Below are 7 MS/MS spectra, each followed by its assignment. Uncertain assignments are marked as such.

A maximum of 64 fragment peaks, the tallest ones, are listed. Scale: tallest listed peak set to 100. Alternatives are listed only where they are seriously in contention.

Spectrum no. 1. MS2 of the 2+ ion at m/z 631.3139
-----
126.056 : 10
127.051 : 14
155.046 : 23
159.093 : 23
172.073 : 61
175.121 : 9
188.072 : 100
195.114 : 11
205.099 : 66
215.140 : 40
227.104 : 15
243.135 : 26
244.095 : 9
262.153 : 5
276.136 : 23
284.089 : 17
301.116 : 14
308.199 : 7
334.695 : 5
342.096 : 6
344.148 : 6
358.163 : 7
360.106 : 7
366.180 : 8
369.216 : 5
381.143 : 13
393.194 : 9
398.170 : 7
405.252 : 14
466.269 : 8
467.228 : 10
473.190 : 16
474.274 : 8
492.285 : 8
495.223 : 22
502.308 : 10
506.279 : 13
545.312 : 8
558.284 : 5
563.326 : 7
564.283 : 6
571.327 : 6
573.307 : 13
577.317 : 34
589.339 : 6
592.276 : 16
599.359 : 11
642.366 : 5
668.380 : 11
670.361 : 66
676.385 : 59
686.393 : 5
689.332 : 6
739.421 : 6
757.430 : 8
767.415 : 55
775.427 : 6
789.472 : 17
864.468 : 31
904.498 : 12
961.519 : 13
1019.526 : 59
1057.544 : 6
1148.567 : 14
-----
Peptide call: [+43.0058]-GPAEPPPAPTER, probability 0.30
Peak annotations:
-----
126.056 : 10 <unknown>
127.051 : 14 <unknown>
155.046 : 23 <unknown>
159.093 : 23 <unknown>
172.073 : 61 <unknown>
175.121 : 9 <y1>
188.072 : 100 <unknown>
195.114 : 11 <unknown>
205.099 : 66 <unknown>
215.140 : 40 <unknown>
227.104 : 15 <unknown>
243.135 : 26 <unknown>
244.095 : 9 <unknown>
262.153 : 5 <unknown>
276.136 : 23 <unknown>
284.089 : 17 <unknown>
301.116 : 14 <unknown>
308.199 : 7 <unknown>
334.695 : 5 <unknown>
342.096 : 6 <unknown>
344.148 : 6 <unknown>
358.163 : 7 <unknown>
360.106 : 7 <unknown>
366.180 : 8 <unknown>
369.216 : 5 <unknown>
381.143 : 13 <unknown>
393.194 : 9 <unknown>
398.170 : 7 <b4>
405.252 : 14 <unknown>
466.269 : 8 <unknown>
467.228 : 10 <a5>
473.190 : 16 <unknown>
474.274 : 8 <unknown>
492.285 : 8 <unknown>
495.223 : 22 <b5>
502.308 : 10 <unknown>
506.279 : 13 <unknown>
545.312 : 8 <unknown>
558.284 : 5 <unknown>
563.326 : 7 <unknown>
564.283 : 6 <a6>
571.327 : 6 <unknown>
573.307 : 13 <y5>
577.317 : 34 <unknown>
589.339 : 6 <unknown>
592.276 : 16 <b6>
599.359 : 11 <unknown>
642.366 : 5 <unknown>
668.380 : 11 <unknown>
670.361 : 66 <y6>
676.385 : 59 <unknown>
686.393 : 5 <unknown>
689.332 : 6 <b7>
739.421 : 6 <unknown>
757.430 : 8 <unknown>
767.415 : 55 <y7>
775.427 : 6 <unknown>
789.472 : 17 <unknown>
864.468 : 31 <y8>
904.498 : 12 <unknown>
961.519 : 13 <unknown>
1019.526 : 59 <unknown>
1057.544 : 6 <unknown>
1148.567 : 14 <unknown>
-----

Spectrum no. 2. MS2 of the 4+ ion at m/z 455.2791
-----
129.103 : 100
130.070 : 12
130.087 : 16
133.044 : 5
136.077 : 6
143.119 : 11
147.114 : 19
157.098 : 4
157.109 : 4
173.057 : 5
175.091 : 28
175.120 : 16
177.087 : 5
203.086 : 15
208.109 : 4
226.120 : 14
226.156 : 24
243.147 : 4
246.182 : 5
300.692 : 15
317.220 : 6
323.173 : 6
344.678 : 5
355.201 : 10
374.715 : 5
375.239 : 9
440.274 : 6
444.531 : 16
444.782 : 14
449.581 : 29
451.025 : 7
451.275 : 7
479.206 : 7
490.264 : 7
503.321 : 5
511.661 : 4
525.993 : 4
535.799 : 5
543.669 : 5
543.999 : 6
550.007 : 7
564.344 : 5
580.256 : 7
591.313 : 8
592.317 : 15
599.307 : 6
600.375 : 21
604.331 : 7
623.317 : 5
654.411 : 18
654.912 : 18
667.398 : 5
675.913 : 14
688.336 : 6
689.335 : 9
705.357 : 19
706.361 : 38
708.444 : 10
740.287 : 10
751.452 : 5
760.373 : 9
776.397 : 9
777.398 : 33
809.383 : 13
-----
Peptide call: KNPKPEKPKK[+43.0058]PSVAVK, probability 0.15; or KNPKPEKPK[+43.0058]KPSVAVK, probability 0.10; or KNPKPEK[+43.0058]PKKPSVAVK, probability 0.05
The site of the modification is ambiguous.
Peak annotations, taking the likeliest candidate:
-----
129.103 : 100 <y1-18>
130.070 : 12 <unknown>
130.087 : 16 <y1-17>
133.044 : 5 <unknown>
136.077 : 6 <unknown>
143.119 : 11 <unknown>
147.114 : 19 <y1>
157.098 : 4 <unknown>
157.109 : 4 <unknown>
173.057 : 5 <unknown>
175.091 : 28 <unknown>
175.120 : 16 <unknown>
177.087 : 5 <unknown>
203.086 : 15 <unknown>
208.109 : 4 <unknown>
226.120 : 14 <b2-17>
226.156 : 24 <unknown>
243.147 : 4 <b2>
246.182 : 5 <y2>
300.692 : 15 <y6^2>
317.220 : 6 <y3>
323.173 : 6 <b3-17>
344.678 : 5 <unknown>
355.201 : 10 <unknown>
374.715 : 5 <unknown>
375.239 : 9 <unknown>
440.274 : 6 <unknown>
444.531 : 16 <unknown>
444.782 : 14 <unknown>
449.581 : 29 <unknown>
451.025 : 7 <precursor-17^4>
451.275 : 7 <precursor-17^4 13C>
479.206 : 7 <unknown>
490.264 : 7 <unknown>
503.321 : 5 <y5>
511.661 : 4 <unknown>
525.993 : 4 <y14^3>
535.799 : 5 <unknown>
543.669 : 5 <unknown>
543.999 : 6 <unknown>
550.007 : 7 <unknown>
564.344 : 5 <unknown>
580.256 : 7 <unknown>
591.313 : 8 <unknown>
592.317 : 15 <unknown>
599.307 : 6 <unknown>
600.375 : 21 <y6>
604.331 : 7 <unknown>
623.317 : 5 <unknown>
654.411 : 18 <unknown>
654.912 : 18 <unknown>
667.398 : 5 <y12-17^2>
675.913 : 14 <y12^2>
688.336 : 6 <unknown>
689.335 : 9 <unknown>
705.357 : 19 <unknown>
706.361 : 38 <unknown>
708.444 : 10 <unknown>
740.287 : 10 <unknown>
751.452 : 5 <b13^2>
760.373 : 9 <unknown>
776.397 : 9 <unknown>
777.398 : 33 <unknown>
809.383 : 13 <unknown>
-----

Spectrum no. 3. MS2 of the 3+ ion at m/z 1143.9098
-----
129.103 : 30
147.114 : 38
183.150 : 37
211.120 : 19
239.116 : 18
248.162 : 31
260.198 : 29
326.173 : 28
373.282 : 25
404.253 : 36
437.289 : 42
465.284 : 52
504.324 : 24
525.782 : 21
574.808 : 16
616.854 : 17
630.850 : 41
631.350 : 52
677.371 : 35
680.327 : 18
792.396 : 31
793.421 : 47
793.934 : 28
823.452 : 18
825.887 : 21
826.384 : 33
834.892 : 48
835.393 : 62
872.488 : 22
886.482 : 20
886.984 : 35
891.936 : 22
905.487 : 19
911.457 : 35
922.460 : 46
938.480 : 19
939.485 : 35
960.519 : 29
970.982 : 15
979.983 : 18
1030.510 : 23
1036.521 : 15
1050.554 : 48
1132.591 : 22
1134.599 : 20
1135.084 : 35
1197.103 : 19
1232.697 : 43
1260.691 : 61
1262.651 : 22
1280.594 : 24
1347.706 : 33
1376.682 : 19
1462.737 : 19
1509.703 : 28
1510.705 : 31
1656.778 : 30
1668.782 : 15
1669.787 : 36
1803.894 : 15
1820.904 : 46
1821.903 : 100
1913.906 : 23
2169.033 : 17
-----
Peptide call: WAREHLEKPIPIDSVFTQDEMIDC[+57.0215]IGVTK picked at isotope +2, probability 0.90; or WAREHLEKPIPIDSVFTQ[+0.9840]DEMIDC[+57.0215]IGVTK picked at isotope +1, probability 0.10
Deamidation and a 13C precursor both add about 1 Da.
Calculated monoisotopic mass: 3426.6952 Da; Share of listed intensity explained: 41%; Backbone bonds with an ion: 15 of 28; Residues whose order the peaks leave open: W1-H5, P9-I10, P11-V15, T17-Q18, D19-E20, C24-I25, G26-V27
Peak annotations, taking the likeliest candidate:
-----
129.103 : 30 <y1-18>
147.114 : 38 <y1>
183.150 : 37 <unknown>
211.120 : 19 <unknown>
239.116 : 18 <unknown>
248.162 : 31 <y2>
260.198 : 29 <unknown>
326.173 : 28 <int PID>
373.282 : 25 <unknown>
404.253 : 36 <y4>
437.289 : 42 <unknown>
465.284 : 52 <unknown>
504.324 : 24 <unknown>
525.782 : 21 <b8^2>
574.808 : 16 <unknown>
616.854 : 17 <unknown>
630.850 : 41 <b10^2>
631.350 : 52 <b10^2 13C>
677.371 : 35 <y6>
680.327 : 18 <b5>
792.396 : 31 <y7>
793.421 : 47 <b6>
793.934 : 28 <unknown>
823.452 : 18 <unknown>
825.887 : 21 <unknown>
826.384 : 33 <unknown>
834.892 : 48 <unknown>
835.393 : 62 <unknown>
872.488 : 22 <unknown>
886.482 : 20 <b15^2>
886.984 : 35 <b15^2 13C>
891.936 : 22 <unknown>
905.487 : 19 <y8>
911.457 : 35 <unknown>
922.460 : 46 <b7>
938.480 : 19 <unknown>
939.485 : 35 <unknown>
960.519 : 29 <unknown>
970.982 : 15 <unknown>
979.983 : 18 <unknown>
1030.510 : 23 <unknown>
1036.521 : 15 <y9>
1050.554 : 48 <b8>
1132.591 : 22 <unknown>
1134.599 : 20 <unknown>
1135.084 : 35 <unknown>
1197.103 : 19 <unknown>
1232.697 : 43 <a10>
1260.691 : 61 <b10>
1262.651 : 22 <unknown>
1280.594 : 24 <y11>
1347.706 : 33 <unknown>
1376.682 : 19 <unknown>
1462.737 : 19 <unknown>
1509.703 : 28 <y13>
1510.705 : 31 <y13 13C>
1656.778 : 30 <y14>
1668.782 : 15 <unknown>
1669.787 : 36 <unknown>
1803.894 : 15 <unknown>
1820.904 : 46 <unknown>
1821.903 : 100 <unknown>
1913.906 : 23 <unknown>
2169.033 : 17 <unknown>
-----

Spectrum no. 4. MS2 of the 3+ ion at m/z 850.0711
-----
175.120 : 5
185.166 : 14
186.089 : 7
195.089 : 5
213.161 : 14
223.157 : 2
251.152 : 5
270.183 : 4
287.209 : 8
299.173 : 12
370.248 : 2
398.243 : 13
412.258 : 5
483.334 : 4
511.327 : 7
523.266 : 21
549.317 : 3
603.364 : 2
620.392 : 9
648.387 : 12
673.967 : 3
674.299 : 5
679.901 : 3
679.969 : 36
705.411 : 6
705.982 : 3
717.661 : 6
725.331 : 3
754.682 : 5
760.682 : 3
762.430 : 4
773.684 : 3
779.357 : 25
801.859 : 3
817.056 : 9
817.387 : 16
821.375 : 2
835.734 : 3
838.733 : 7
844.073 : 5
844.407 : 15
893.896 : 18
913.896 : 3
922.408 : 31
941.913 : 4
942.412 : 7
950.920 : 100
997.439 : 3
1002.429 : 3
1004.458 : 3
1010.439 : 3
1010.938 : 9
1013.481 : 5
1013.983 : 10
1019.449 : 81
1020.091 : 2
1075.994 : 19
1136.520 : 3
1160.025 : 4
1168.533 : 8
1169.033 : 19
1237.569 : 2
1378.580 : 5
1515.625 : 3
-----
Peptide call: VLGQLHGGPSSCSATGTNRSDQYGR, probability 0.90
Calculated monoisotopic mass: 2547.1884 Da; Share of listed intensity explained: 83%; Backbone bonds with an ion: 12 of 24; Residues whose order the peaks leave open: P9-S10, S11-R19, S20-D21, Q22-G24
Peak annotations:
-----
175.120 : 5 <y1>
185.166 : 14 <a2>
186.089 : 7 <int GQ>
195.089 : 5 <int HG>
213.161 : 14 <b2>
223.157 : 2 <int LH-28>
251.152 : 5 <int LH>
270.183 : 4 <b3>
287.209 : 8 <unknown>
299.173 : 12 <int LGQ>
370.248 : 2 <a4>
398.243 : 13 <b4>
412.258 : 5 <int LGQL>
483.334 : 4 <a5>
511.327 : 7 <b5>
523.266 : 21 <y4>
549.317 : 3 <unknown>
603.364 : 2 <unknown>
620.392 : 9 <a6>
648.387 : 12 <b6>
673.967 : 3 <unknown>
674.299 : 5 <unknown>
679.901 : 3 <unknown>
679.969 : 36 <unknown>
705.411 : 6 <b7>
705.982 : 3 <unknown>
717.661 : 6 <unknown>
725.331 : 3 <y6>
754.682 : 5 <unknown>
760.682 : 3 <unknown>
762.430 : 4 <b8>
773.684 : 3 <unknown>
779.357 : 25 <y23^3>
801.859 : 3 <y15^2>
817.056 : 9 <y24^3>
817.387 : 16 <y24^3 13C>
821.375 : 2 <unknown>
835.734 : 3 <unknown>
838.733 : 7 <unknown>
844.073 : 5 <precursor-18^3>
844.407 : 15 <precursor-17^3>
893.896 : 18 <y17^2>
913.896 : 3 <y18-17^2>
922.408 : 31 <y18^2>
941.913 : 4 <y19-18^2>
942.412 : 7 <y19-17^2>
950.920 : 100 <y19^2>
997.439 : 3 <unknown>
1002.429 : 3 <unknown>
1004.458 : 3 <unknown>
1010.439 : 3 <y20-18^2>
1010.938 : 9 <y20-17^2>
1013.481 : 5 <b21^2>
1013.983 : 10 <b21^2 13C>
1019.449 : 81 <y20^2>
1020.091 : 2 <unknown>
1075.994 : 19 <y21^2>
1136.520 : 3 <y10-17>
1160.025 : 4 <y23-17^2>
1168.533 : 8 <y23^2>
1169.033 : 19 <y23^2 13C>
1237.569 : 2 <y11-17>
1378.580 : 5 <unknown>
1515.625 : 3 <unknown>
-----

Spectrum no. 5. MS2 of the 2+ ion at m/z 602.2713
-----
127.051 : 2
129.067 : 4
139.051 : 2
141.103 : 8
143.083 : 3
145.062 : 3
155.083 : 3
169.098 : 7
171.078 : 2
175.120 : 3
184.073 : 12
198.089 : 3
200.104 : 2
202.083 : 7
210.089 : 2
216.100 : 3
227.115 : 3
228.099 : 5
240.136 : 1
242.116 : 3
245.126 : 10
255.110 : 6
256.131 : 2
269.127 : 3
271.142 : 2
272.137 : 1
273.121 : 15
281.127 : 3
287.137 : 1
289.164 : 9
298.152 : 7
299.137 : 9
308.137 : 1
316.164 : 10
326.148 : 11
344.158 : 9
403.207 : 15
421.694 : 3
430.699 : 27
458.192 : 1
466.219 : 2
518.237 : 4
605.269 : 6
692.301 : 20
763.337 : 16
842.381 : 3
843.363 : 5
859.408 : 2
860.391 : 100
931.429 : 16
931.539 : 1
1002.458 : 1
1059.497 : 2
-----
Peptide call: GSGAAPASSN[+0.9840]NNR, probability 0.90; or GSGAAPASSNN[+0.9840]NR, probability 0.10
The site of the modification is ambiguous.
Calculated monoisotopic mass: 1202.5276 Da; Share of listed intensity explained: 88%; Backbone bonds with an ion: 11 of 12; Residues whose order the peaks leave open: G1-S2
Peak annotations, taking the likeliest candidate:
-----
127.051 : 2 <b2-18>
129.067 : 4 <int GA>
139.051 : 2 <unknown>
141.103 : 8 <int AP-28>
143.083 : 3 <int AA>
145.062 : 3 <b2>
155.083 : 3 <unknown>
169.098 : 7 <int AP>
171.078 : 2 <unknown>
175.120 : 3 <y1>
184.073 : 12 <b3-18>
198.089 : 3 <int SGA-18>
200.104 : 2 <int GAA>
202.083 : 7 <b3>
210.089 : 2 <unknown>
216.100 : 3 <int SGA>
227.115 : 3 <unknown>
228.099 : 5 <unknown>
240.136 : 1 <int AAP>
242.116 : 3 <unknown>
245.126 : 10 <a4>
255.110 : 6 <b4-18>
256.131 : 2 <int PAS>
269.127 : 3 <unknown>
271.142 : 2 <unknown>
272.137 : 1 <y2-17>
273.121 : 15 <b4>
281.127 : 3 <unknown>
287.137 : 1 <int SGAA>
289.164 : 9 <y2>
298.152 : 7 <unknown>
299.137 : 9 <unknown>
308.137 : 1 <unknown>
316.164 : 10 <a5>
326.148 : 11 <b5-18>
344.158 : 9 <b5>
403.207 : 15 <y3>
421.694 : 3 <y8-18^2>
430.699 : 27 <y8^2>
458.192 : 1 <int PASSN[+0.9840]>
466.219 : 2 <y9^2>
518.237 : 4 <y4>
605.269 : 6 <y5>
692.301 : 20 <y6>
763.337 : 16 <y7>
842.381 : 3 <y8-18>
843.363 : 5 <y8-17>
859.408 : 2 <unknown>
860.391 : 100 <y8>
931.429 : 16 <y9>
931.539 : 1 <unknown>
1002.458 : 1 <y10>
1059.497 : 2 <y11>
-----

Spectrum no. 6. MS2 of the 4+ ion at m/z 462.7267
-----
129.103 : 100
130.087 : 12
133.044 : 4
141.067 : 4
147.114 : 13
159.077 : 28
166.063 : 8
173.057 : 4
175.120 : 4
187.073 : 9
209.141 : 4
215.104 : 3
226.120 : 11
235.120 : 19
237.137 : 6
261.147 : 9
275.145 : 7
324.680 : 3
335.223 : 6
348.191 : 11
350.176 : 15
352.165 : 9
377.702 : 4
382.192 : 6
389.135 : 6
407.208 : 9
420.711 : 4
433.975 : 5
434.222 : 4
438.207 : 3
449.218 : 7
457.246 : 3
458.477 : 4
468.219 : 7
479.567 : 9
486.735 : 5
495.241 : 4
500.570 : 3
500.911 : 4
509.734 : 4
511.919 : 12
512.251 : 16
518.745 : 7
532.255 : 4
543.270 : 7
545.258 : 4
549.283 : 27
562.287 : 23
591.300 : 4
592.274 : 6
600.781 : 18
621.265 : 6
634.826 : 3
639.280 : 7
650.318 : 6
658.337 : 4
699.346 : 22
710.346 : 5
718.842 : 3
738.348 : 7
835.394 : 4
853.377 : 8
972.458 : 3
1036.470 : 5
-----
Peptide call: DAKPHVN[+0.9840]GDTLHVDSNK, probability 0.99
Calculated monoisotopic mass: 1846.8810 Da; Share of listed intensity explained: 79%; Backbone bonds with an ion: 13 of 16; Residues whose order the peaks leave open: G8-D9, V13-D14, S15-N16
Peak annotations:
-----
129.103 : 100 <y1-18>
130.087 : 12 <y1-17>
133.044 : 4 <unknown>
141.067 : 4 <unknown>
147.114 : 13 <y1>
159.077 : 28 <a2>
166.063 : 8 <unknown>
173.057 : 4 <int N[+0.9840]G>
175.120 : 4 <unknown>
187.073 : 9 <b2>
209.141 : 4 <int HV-28>
215.104 : 3 <int VN[+0.9840]>
226.120 : 11 <unknown>
235.120 : 19 <int PH>
237.137 : 6 <int HV>
261.147 : 9 <unknown>
275.145 : 7 <b5^2>
324.680 : 3 <b6^2>
335.223 : 6 <unknown>
348.191 : 11 <y3>
350.176 : 15 <y6^2>
352.165 : 9 <int HVN[+0.9840]>
377.702 : 4 <unknown>
382.192 : 6 <b7^2>
389.135 : 6 <int N[+0.9840]GDT>
407.208 : 9 <unknown>
420.711 : 4 <unknown>
433.975 : 5 <y16^4>
434.222 : 4 <y16^4 13C>
438.207 : 3 <unknown>
449.218 : 7 <int PHVN[+0.9840]>
457.246 : 3 <y8^2>
458.477 : 4 <precursor-17^4>
468.219 : 7 <b9^2>
479.567 : 9 <y13^3>
486.735 : 5 <unknown>
495.241 : 4 <unknown>
500.570 : 3 <unknown>
500.911 : 4 <b14^3>
509.734 : 4 <b10-18^2>
511.919 : 12 <y14^3>
512.251 : 16 <y14^3 13C>
518.745 : 7 <b10^2>
532.255 : 4 <b5-17>
543.270 : 7 <y10^2>
545.258 : 4 <y5-17>
549.283 : 27 <b5>
562.287 : 23 <y5>
591.300 : 4 <unknown>
592.274 : 6 <y11-17^2>
600.781 : 18 <y11^2>
621.265 : 6 <int PHVN[+0.9840]GD>
634.826 : 3 <unknown>
639.280 : 7 <unknown>
650.318 : 6 <y12^2>
658.337 : 4 <unknown>
699.346 : 22 <y6>
710.346 : 5 <unknown>
718.842 : 3 <y13^2>
738.348 : 7 <unknown>
835.394 : 4 <unknown>
853.377 : 8 <unknown>
972.458 : 3 <unknown>
1036.470 : 5 <b10>
-----

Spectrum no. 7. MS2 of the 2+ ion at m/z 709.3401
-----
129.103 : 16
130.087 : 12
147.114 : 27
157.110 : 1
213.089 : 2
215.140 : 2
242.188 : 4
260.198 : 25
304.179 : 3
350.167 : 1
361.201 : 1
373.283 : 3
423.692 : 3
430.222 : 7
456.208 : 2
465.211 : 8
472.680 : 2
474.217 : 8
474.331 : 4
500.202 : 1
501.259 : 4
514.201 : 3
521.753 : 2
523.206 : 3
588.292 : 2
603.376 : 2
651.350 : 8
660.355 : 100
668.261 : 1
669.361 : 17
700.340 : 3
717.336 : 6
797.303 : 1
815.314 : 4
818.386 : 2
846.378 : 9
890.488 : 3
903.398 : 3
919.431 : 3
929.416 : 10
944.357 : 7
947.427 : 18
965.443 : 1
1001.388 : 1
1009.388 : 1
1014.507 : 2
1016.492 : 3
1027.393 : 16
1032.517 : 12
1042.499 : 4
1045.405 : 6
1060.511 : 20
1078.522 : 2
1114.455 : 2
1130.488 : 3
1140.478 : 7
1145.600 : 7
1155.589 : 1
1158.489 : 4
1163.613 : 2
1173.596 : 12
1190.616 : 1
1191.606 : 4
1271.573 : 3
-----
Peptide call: RFGS[+79.9663]ASEETILK, probability 0.99
Calculated monoisotopic mass: 1416.6650 Da; Share of listed intensity explained: 78%; Backbone bonds with an ion: 8 of 11; Residues whose order the peaks leave open: R1-F2, A5-E7
Peak annotations:
-----
129.103 : 16 <y1-18>
130.087 : 12 <y1-17>
147.114 : 27 <y1>
157.110 : 1 <unknown>
213.089 : 2 <unknown>
215.140 : 2 <int TI>
242.188 : 4 <y2-18>
260.198 : 25 <y2>
304.179 : 3 <b2>
350.167 : 1 <unknown>
361.201 : 1 <b3>
373.283 : 3 <y3>
423.692 : 3 <b8-98^2>
430.222 : 7 <b4-98>
456.208 : 2 <unknown>
465.211 : 8 <unknown>
472.680 : 2 <b8^2>
474.217 : 8 <b9-98^2>
474.331 : 4 <y4>
500.202 : 1 <unknown>
501.259 : 4 <b5-98>
514.201 : 3 <b9-18^2>
521.753 : 2 <unknown>
523.206 : 3 <b9^2>
588.292 : 2 <b6-98>
603.376 : 2 <y5>
651.350 : 8 <unknown>
660.355 : 100 <precursor-98^2>
668.261 : 1 <b6-18>
669.361 : 17 <unknown>
700.340 : 3 <precursor-18^2>
717.336 : 6 <b7-98>
797.303 : 1 <b7-18>
815.314 : 4 <b7>
818.386 : 2 <unknown>
846.378 : 9 <b8-98>
890.488 : 3 <y8>
903.398 : 3 <unknown>
919.431 : 3 <unknown>
929.416 : 10 <unknown>
944.357 : 7 <b8>
947.427 : 18 <b9-98>
965.443 : 1 <unknown>
1001.388 : 1 <unknown>
1009.388 : 1 <unknown>
1014.507 : 2 <unknown>
1016.492 : 3 <unknown>
1027.393 : 16 <b9-18>
1032.517 : 12 <unknown>
1042.499 : 4 <unknown>
1045.405 : 6 <b9>
1060.511 : 20 <b10-98>
1078.522 : 2 <unknown>
1114.455 : 2 <unknown>
1130.488 : 3 <a10>
1140.478 : 7 <b10-18>
1145.600 : 7 <unknown>
1155.589 : 1 <unknown>
1158.489 : 4 <b10>
1163.613 : 2 <unknown>
1173.596 : 12 <b11-98>
1190.616 : 1 <unknown>
1191.606 : 4 <unknown>
1271.573 : 3 <b11>
-----

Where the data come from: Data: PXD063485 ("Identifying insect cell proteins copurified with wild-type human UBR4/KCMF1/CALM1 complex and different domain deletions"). Material from Trichoplusia ni was analysed. Complexes overexpressed in High Five cells, purified by HisTrap and size-exclusion chromatography; in-solution urea denaturation, DTT/IAA, digestion with trypsin, LysC or AspN (semi-specific N-terminal search); Orbitrap Exploris 480. Sample conditions: strain: High Five cells; material: purified recombinant human UBR4/KCMF1/CALM1 complex with copurified insect proteins; extract: HisTrap affinity and size-exclusion purification. Digestion protease: trypsin. Instrument and fragmentation method: Orbitrap Exploris 480, HCD.